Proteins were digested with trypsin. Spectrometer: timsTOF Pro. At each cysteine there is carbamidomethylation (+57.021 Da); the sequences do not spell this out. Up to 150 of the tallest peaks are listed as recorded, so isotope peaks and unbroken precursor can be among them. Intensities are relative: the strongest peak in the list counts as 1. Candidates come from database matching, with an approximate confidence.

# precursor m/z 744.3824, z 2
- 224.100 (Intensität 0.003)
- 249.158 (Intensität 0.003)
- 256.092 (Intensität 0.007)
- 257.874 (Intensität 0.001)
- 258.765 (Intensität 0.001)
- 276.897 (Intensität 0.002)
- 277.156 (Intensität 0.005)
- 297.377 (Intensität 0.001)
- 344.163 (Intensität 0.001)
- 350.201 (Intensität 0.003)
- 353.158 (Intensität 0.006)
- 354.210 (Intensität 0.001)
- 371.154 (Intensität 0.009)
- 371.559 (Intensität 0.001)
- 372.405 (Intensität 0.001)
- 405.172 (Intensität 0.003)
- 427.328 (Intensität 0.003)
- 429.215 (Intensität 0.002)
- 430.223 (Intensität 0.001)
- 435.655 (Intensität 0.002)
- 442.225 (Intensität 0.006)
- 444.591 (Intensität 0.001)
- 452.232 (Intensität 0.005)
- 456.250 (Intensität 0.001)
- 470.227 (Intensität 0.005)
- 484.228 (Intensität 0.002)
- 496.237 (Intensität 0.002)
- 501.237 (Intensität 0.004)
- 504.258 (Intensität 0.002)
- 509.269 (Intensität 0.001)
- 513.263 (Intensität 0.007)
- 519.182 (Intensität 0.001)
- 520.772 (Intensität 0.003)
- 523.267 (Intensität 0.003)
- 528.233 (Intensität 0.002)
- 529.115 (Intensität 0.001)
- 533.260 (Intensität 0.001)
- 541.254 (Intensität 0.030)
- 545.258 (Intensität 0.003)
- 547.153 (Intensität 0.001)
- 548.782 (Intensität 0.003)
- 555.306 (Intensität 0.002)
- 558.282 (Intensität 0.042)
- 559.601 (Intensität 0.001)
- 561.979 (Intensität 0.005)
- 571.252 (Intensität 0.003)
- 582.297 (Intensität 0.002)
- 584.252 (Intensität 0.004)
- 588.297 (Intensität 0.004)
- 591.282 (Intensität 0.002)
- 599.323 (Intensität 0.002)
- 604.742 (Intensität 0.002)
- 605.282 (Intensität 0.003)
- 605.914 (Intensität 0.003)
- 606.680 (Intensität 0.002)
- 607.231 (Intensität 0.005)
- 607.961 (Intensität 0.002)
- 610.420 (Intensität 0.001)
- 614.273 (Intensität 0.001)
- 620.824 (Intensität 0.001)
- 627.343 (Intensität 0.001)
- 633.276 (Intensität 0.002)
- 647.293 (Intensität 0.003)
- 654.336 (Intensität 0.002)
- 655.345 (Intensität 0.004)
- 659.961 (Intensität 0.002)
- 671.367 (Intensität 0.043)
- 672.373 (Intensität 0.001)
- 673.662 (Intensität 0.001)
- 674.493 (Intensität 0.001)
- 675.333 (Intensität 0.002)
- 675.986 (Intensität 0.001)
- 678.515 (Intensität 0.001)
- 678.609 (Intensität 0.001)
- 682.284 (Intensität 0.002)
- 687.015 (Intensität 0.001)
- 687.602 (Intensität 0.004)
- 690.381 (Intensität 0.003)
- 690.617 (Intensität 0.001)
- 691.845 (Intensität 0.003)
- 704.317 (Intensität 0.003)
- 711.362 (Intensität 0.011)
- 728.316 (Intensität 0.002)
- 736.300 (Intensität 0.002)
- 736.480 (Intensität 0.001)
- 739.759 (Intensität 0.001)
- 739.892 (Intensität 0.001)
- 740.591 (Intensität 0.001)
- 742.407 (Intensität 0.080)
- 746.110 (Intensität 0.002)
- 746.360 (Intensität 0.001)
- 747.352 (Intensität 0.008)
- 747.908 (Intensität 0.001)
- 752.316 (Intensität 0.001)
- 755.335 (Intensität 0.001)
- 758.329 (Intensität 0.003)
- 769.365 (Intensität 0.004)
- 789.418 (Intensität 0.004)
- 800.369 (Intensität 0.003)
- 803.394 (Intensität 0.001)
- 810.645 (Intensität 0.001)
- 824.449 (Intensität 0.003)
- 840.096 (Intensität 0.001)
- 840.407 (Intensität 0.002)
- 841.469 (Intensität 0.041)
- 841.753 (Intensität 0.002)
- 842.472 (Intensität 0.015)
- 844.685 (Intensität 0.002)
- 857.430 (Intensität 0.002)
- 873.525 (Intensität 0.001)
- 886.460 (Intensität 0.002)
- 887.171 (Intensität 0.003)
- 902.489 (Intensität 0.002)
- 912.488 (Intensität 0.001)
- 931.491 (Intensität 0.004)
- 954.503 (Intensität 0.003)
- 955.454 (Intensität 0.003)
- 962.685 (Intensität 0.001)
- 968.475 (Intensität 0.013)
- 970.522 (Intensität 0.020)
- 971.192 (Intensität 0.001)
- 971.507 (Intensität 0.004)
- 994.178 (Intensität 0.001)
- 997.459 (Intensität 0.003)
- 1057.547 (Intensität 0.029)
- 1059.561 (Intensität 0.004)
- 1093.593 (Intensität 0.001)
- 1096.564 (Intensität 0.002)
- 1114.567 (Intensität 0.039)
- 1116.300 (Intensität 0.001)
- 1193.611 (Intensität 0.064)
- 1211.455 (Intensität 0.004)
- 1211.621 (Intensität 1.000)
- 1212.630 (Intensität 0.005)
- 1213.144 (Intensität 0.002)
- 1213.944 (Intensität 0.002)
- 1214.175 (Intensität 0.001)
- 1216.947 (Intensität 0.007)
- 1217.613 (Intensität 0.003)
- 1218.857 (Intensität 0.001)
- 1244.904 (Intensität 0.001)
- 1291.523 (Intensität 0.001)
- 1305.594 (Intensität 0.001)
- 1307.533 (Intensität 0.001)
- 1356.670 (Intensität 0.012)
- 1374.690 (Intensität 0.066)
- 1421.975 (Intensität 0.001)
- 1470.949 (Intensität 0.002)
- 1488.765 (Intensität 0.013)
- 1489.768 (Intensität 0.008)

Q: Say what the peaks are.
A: 558.282 is y5 | 671.367 is y6 | 742.407 is y7 | 841.469 is y8 | 970.522 is y9 | 1057.547 is y10 | 1114.567 is y11 | 1211.621 is y12 | 1374.690 is y13 | 277.156 is b2 | 647.293 is b6 | 746.360 is b7 | 354.210 is y3-H2O | 541.254 is y5-NH3 | 654.336 is y6-NH3 | 824.449 is y8-NH3 | 520.772 is y10-NH3 2+ | 1096.564 is y11-H2O | 548.782 is y11-H2O 2+ | 1193.611 is y12-H2O | 1356.670 is y13-H2O | 912.488 is b9-H2O | 249.158 is a2 | 371.154 is internal PGSE | 405.172 is internal YPGS | 672.373 is y6 iso1 | 842.472 is y8 iso1 | 1212.630 is y12 iso1

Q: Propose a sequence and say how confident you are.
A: LYPGSEVAIGEQPK (prob. 99%)